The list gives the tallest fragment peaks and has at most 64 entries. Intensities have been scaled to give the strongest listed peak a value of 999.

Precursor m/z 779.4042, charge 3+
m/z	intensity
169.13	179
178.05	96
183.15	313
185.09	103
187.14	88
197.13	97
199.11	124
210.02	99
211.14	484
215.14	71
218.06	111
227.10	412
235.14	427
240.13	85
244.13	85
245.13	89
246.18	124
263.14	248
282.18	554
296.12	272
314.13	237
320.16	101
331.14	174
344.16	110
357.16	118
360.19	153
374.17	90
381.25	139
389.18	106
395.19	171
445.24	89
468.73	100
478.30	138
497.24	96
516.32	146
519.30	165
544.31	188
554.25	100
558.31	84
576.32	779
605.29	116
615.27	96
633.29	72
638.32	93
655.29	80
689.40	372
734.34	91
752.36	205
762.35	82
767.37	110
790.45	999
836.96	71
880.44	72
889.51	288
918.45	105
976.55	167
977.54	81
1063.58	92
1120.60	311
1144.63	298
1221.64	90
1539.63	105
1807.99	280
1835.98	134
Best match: VYPLAPVC(cam)GGTTGSSVTLGC(cam)LVK
Estimated probability: 99%
Molecular formula: C102H170N26O32S2 | Calculated monoisotopic mass: 2335.1916 Da | Precursor mass error: -0.4 ppm | Share of listed intensity explained: 48% | Cleavage: one end was not made by the enzyme
Ions assigned: 246.18 y2; 519.30 y4; 576.32 y5; 689.40 y6; 790.45 y7; 889.51 y8; 976.55 y9; 1063.58 y10; 1120.60 y11; 1221.64 y12; 263.14 b2; 360.19 b3; 544.31 b5; 245.13 b2-H2O; 235.14 a2; 516.32 a5; 282.18 int. PLA; 357.16 int. PVC(cam); 381.25 int. LAPV; 445.24 int. YPLA; 478.30 int. PLAPV

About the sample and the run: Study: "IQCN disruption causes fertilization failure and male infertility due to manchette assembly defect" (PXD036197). The specimen is from Mus musculus. Protease used: trypsin. Instrument: Q Exactive HF. Note that fragments of known charge are reported as if singly charged.